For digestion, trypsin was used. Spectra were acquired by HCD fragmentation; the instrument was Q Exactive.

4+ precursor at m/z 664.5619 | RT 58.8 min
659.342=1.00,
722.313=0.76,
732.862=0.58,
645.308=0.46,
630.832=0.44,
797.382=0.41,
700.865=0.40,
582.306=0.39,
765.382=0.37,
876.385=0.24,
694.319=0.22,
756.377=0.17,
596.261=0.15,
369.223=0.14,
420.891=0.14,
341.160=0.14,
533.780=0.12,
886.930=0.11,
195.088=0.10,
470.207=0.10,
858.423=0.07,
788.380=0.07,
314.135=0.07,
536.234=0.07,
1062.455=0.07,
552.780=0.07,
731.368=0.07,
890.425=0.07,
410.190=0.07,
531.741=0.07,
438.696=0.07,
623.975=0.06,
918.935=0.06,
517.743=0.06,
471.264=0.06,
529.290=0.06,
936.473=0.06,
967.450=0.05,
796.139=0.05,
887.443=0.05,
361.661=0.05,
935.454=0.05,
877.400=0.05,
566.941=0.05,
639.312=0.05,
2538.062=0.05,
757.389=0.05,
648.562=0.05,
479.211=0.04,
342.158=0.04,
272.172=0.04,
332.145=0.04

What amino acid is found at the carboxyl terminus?
R, that is, arginine.

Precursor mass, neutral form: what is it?
2654.218 Da [(m/z − 1.00728) × 4].

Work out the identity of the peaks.
y2 at 272.172, y3 at 369.223, y9²⁺ at 533.780, y10²⁺ at 582.306, y11²⁺ at 630.832, y11³⁺ at 420.891, y12²⁺ at 659.342, y13²⁺ at 732.862, y14²⁺ at 797.382, y15²⁺ at 890.425, y16²⁺ at 918.935, y17²⁺ at 967.450, y17³⁺ at 645.308, b2 at 195.088, b3 at 332.145, b4 at 479.211, b5 at 536.234, b6 at 722.313, b6²⁺ at 361.661, b7²⁺ at 410.190, b8 at 876.385, b8²⁺ at 438.696, b9 at 1062.455, b9²⁺ at 531.741, b10²⁺ at 596.261, y13-CH4SO²⁺ at 700.865, y14-CH4SO²⁺ at 765.382, y14-H2O²⁺ at 788.380, y15-CH4SO²⁺ at 858.423, y16-CH4SO²⁺ at 886.930, y17-CH4SO²⁺ at 935.454, b3-H2O at 314.135, a6 at 694.319, precursor-CH4SO⁴⁺ at 648.562, GWP internal at 341.160, GHF internal at 342.158

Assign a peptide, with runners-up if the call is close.
HGHFGWPGWEM(ox)GPPGNWSPRPPR - near certain, 99%